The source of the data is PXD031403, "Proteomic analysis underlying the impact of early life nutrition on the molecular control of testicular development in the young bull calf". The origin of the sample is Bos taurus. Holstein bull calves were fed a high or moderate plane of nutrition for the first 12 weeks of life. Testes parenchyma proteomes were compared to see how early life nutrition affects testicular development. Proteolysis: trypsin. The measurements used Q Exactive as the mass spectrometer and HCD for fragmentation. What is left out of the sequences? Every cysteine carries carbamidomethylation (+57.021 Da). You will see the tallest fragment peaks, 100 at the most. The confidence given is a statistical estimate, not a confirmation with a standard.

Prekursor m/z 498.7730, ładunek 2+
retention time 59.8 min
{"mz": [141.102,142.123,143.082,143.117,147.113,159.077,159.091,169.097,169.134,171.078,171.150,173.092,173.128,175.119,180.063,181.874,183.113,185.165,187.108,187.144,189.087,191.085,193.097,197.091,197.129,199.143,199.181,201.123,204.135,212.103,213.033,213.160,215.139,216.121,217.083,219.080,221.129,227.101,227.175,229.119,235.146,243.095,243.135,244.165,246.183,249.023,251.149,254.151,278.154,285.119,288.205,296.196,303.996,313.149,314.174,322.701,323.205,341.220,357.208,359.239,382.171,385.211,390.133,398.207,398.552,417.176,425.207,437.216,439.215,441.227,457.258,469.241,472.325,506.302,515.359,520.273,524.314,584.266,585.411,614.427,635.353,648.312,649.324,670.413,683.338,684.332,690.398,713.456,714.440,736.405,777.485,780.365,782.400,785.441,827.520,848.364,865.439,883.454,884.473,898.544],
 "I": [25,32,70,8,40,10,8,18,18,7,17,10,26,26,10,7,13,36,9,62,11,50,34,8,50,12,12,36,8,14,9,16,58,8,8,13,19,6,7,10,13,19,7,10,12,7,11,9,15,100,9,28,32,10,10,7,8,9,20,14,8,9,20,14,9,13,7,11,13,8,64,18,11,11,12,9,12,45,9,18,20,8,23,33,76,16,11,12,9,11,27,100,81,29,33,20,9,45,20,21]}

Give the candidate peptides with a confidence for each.
ITVVDALHE (confidence 0.99)

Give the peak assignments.
* 187.144 = a2
* 197.129 = b2-H2O
* 215.139 = b2
* 285.119 = y2
* 296.196 = b3-H2O
* 314.174 = VVD internal
* 385.211 = VVDA internal
* 398.207 = y3
* 437.216 = DALH internal
* 469.241 = y4
* 584.266 = y5
* 683.338 = y6
* 782.400 = y7
* 865.439 = y8-H2O
* 883.454 = y8